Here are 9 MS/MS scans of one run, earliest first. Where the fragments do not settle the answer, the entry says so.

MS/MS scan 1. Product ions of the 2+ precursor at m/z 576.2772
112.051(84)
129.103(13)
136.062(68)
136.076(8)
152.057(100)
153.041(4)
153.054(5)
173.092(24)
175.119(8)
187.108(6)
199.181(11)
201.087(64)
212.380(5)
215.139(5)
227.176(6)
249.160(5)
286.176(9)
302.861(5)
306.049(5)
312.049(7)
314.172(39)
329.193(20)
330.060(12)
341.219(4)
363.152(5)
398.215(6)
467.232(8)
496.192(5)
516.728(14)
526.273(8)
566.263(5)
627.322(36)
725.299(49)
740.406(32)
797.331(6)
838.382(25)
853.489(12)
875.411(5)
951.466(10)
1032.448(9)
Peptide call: AEIITQS[+79.9663]PGR (99%)
Chemical formula: C45H79N14O19P
Backbone bonds with an ion: 6 of 9
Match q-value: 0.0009
From protein: Microtubule-associated protein 2 (MAP2, P11137)
Organism: Homo sapiens
Observed mass: 1150.540 Da
Cleavage: one end was not made by the enzyme
Stretches of unproven order: A1-E2, T5-Q6, P8-G9
Peak labels: {"173.092": "a2+", "175.119": "y1+", "199.181": "II-CO internal", "201.087": "b2+", "215.139": "IT internal", "227.176": "II internal", "286.176": "a3+", "314.172": "b3+", "329.193": "y3+", "363.152": "y6++", "398.215": "y4-H3PO4+", "467.232": "y8-H2O++", "496.192": "y4+", "526.273": "y5-H3PO4+", "627.322": "y6-H3PO4+", "725.299": "y6+", "740.406": "y7-H3PO4+", "838.382": "y7+", "853.489": "y8-H3PO4+", "951.466": "y8+"}

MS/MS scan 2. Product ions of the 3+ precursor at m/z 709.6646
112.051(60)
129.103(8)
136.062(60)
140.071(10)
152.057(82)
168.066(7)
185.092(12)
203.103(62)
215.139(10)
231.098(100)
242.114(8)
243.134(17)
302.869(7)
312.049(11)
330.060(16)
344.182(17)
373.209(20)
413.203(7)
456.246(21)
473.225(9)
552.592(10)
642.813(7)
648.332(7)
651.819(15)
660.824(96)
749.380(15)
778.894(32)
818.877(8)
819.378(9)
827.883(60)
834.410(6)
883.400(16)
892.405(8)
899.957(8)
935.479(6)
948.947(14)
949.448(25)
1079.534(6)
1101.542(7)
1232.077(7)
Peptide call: TEIEPSVETTTQEKT[+79.9663]PEK (85%)
Chemical formula: C86H144N21O39P
Backbone bonds with an ion: 4 of 17
From protein: Reticulon-1 (RTN1, Q16799)
Organism: Homo sapiens
Observed mass: 2125.972 Da
Cleavage: one end was not made by the enzyme
Stretches of unproven order: T1-E2, P5-T15, P16-K18
Peak labels: {"129.103": "y1-H2O+", "185.092": "PS internal", "203.103": "a2+", "215.139": "EI-CO internal", "231.098": "b2+", "243.134": "EI internal", "344.182": "b3+", "373.209": "y3+", "413.203": "EPSV internal", "456.246": "y4-H3PO4+", "473.225": "b4+", "778.894": "y14-H3PO4++", "818.877": "y14-H2O++", "819.378": "y14-NH3++", "827.883": "y14++", "883.400": "y15-H2O++", "892.405": "y15++", "899.957": "y16-H3PO4++", "948.947": "y16++", "949.448": "y16++ isotope"}

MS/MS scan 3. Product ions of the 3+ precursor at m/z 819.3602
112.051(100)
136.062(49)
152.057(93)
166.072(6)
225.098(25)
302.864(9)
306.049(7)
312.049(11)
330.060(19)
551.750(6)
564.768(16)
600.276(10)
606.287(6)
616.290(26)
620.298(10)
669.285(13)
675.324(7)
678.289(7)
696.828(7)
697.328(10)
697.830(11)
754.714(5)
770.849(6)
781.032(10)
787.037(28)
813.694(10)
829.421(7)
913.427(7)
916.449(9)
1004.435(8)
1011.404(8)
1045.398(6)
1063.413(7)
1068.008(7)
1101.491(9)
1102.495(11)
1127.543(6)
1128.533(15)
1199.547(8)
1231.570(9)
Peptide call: SHTSEGAHLDIT[+79.9663]PNSGAAGNSAGPK (35%) or SHTS[+79.9663]EGAHLDITPNSGAAGNSAGPK (10%) or SHT[+79.9663]SEGAHLDITPNSGAAGNSAGPK (5%) or S[+79.9663]HTSEGAHLDITPNSGAAGNSAGPK (5%)
These differ only in where the modification sits.
Observed mass: 2455.059 Da
Peak labels, taking the likeliest candidate: {"225.098": "b2+", "616.290": "b12-H3PO4++", "813.694": "precursor-NH3+++", "829.421": "y10+", "916.449": "y11+", "1127.543": "y13+", "1231.570": "b12-H3PO4+"}

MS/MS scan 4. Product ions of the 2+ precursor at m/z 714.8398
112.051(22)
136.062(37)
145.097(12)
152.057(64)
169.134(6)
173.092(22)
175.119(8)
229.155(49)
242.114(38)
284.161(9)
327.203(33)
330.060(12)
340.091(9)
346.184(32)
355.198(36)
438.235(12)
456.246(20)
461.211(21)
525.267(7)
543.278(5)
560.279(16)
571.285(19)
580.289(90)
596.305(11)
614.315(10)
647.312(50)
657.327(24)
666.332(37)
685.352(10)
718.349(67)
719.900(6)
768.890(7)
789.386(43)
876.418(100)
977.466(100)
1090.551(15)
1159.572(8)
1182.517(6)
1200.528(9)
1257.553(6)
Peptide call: T[+79.9663]RLSSPRGGSSSR as its M+1 isotope (25%)
Observed mass: 1427.665 Da (M+1 peak)
Peak labels: {"175.119": "y1+", "977.466": "y10+", "1090.551": "y11+"}

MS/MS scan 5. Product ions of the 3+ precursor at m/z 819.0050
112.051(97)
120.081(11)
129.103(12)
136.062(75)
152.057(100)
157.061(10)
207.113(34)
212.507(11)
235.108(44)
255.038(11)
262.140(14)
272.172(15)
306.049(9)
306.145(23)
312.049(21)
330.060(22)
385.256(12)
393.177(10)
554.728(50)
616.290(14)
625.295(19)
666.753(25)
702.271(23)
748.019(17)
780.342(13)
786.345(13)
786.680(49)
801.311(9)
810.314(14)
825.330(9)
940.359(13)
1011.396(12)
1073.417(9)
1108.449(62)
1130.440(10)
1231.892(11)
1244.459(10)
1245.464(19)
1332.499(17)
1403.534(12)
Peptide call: SS[+79.9663]PSTVIHGANSEPADSTEMDDK (65%) or S[+79.9663]SPSTVIHGANSEPADSTEMDDK (15%)
These differ only in where the modification sits.
From protein: MAP kinase-activating death domain protein (MADD, Q8WXG6)
Organism: Homo sapiens
Observed mass: 2453.993 Da
Peak labels, taking the likeliest candidate: {"129.103": "y1-H2O+", "157.061": "b2-H3PO4+", "255.038": "b2+", "262.140": "y2+", "554.728": "y10++", "625.295": "b13-H3PO4++", "786.345": "precursor-H3PO4+++", "825.330": "y7+", "940.359": "y8+", "1011.396": "y9+", "1108.449": "y10+"}

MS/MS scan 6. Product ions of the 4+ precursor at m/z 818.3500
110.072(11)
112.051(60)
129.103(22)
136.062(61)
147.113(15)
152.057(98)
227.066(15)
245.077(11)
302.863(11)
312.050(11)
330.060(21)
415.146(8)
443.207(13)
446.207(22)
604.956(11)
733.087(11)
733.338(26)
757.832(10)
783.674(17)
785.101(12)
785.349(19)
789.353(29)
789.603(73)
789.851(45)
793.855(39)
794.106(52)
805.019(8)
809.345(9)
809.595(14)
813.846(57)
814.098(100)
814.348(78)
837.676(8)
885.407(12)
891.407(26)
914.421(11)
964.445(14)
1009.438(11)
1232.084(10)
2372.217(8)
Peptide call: EDSTS[+79.9663]IKGNSDQDSFLHENSLHQEESQK as its M+1 isotope (20%) or EDS[+79.9663]TSIKGNSDQDSFLHENSLHQEESQK as its M+1 isotope (20%) or EDSTS[+79.9663]IKGNSDQ[+0.9840]DSFLHENSLHQEESQK (15%) or EDSTSIKGNS[+79.9663]DQDSFLHENSLHQEESQK as its M+1 isotope (15%)
Observed mass: 3269.371 Da (M+1 peak)
Peak labels, taking the likeliest candidate: {"110.072": "immonium H", "129.103": "y1-H2O+", "147.113": "y1+", "227.066": "b2-H2O+", "245.077": "b2+", "415.146": "b4-H2O+", "443.207": "y7++", "604.956": "y15+++", "733.338": "y12++", "813.846": "precursor-NH3++++", "814.098": "precursor-NH3++++ isotope", "814.348": "precursor-NH3++++ 2nd isotope", "885.407": "y7+", "914.421": "b9-H3PO4+", "964.445": "y16++"}

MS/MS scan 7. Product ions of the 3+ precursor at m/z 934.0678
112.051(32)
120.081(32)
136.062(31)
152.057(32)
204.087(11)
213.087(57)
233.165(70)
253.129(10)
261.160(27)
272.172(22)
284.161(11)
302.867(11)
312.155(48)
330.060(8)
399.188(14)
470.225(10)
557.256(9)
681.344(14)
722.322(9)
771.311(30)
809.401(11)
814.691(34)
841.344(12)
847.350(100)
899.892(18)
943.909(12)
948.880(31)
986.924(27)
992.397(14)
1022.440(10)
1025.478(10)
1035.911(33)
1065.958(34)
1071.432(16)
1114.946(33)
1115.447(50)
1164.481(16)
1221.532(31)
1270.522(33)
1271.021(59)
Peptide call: FLPDVSASSPEEPHS[+79.9663]DSEGAGSGARPH (85%)
Chemical formula: C114H171N34O47P
Backbone bonds with an ion: 12 of 26
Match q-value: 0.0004
From protein: Reticulophagy regulator 2 (RETREG2, Q8NC44)
Organism: Homo sapiens
Observed mass: 2799.182 Da
Cleavage: one end was not made by the enzyme
Stretches of unproven order: F1-L2, P3-D4, P10-E12, P13-D16, S17-E18, G19-A20, G21-R25, P26-H27
Peak labels: {"120.081": "immonium F", "213.087": "PD internal", "233.165": "a2+", "253.129": "y2+", "261.160": "b2+", "312.155": "PDV internal", "399.188": "PDVS internal", "470.225": "PDVSA internal", "557.256": "PDVSAS internal", "681.344": "y7+", "722.322": "y15-H3PO4++", "771.311": "y15++", "809.401": "y9+", "847.350": "y25+++", "899.892": "y18-H3PO4++", "948.880": "y18++", "986.924": "y20-H3PO4++", "992.397": "y19++", "1022.440": "y21-H3PO4++", "1025.478": "y11+", "1035.911": "y20++", "1065.958": "y22-H3PO4++", "1071.432": "y21++", "1114.946": "y22++", "1115.447": "y22++ isotope", "1164.481": "y23++", "1221.532": "y25-H3PO4++", "1270.522": "y25++", "1271.021": "y25++ isotope"}

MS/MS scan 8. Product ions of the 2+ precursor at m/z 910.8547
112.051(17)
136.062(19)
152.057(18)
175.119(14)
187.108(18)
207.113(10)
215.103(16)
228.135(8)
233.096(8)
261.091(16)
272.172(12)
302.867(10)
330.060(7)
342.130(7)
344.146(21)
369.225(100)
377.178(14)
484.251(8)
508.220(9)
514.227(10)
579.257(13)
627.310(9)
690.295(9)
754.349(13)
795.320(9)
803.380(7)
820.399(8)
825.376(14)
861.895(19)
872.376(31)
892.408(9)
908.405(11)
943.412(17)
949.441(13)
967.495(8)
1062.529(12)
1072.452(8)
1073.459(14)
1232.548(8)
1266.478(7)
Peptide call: PEDMEM[+15.9949]EAGDTDDPPR (70%) or PEDM[+15.9949]EMEAGDTDDPPR (25%)
These differ only in where the modification sits.
From protein: Ubiquitin carboxyl-terminal hydrolase 7 (USP7, Q93009)
Organism: Homo sapiens
Observed mass: 1819.695 Da
Peak labels, taking the likeliest candidate: {"175.119": "y1+", "272.172": "y2+", "342.130": "b3+", "369.225": "y3+", "484.251": "y4+", "872.376": "y8+", "943.412": "y9+", "1072.452": "y10+"}

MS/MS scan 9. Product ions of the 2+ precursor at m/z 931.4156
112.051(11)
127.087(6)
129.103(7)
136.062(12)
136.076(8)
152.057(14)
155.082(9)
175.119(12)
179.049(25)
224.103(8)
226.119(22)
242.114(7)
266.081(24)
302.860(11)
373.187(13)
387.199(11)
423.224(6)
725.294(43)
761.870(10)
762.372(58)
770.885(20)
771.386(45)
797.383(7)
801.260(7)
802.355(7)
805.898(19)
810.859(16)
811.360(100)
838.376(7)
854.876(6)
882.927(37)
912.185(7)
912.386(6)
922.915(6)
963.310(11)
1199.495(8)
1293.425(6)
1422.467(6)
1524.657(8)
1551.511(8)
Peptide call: GPSPPLNGN[+0.9840]ILSC[+57.0215]S[+79.9663]PDR (20%) or GPSPPLN[+0.9840]GNILSC[+57.0215]S[+79.9663]PDR (15%)
Observed mass: 1860.817 Da
Peak labels, taking the likeliest candidate: {"127.087": "a2+", "155.082": "b2+", "175.119": "y1+", "224.103": "b3-H2O+", "242.114": "b3+", "387.199": "y3+", "761.870": "y14-H3PO4++", "801.260": "y6+", "810.859": "y14++"}

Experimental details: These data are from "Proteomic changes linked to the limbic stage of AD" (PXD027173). Source organism: Homo sapiens. Sample conditions: material: brain tissue, entorhinal cortex; clinical group: Alzheimer's disease (Braak stage III-IV); extract: Fe(III)-IMAC phosphopeptide enrichment. Digestion of the proteins employed trypsin. The spectra come from Q Exactive HF, and fragmentation was by HCD.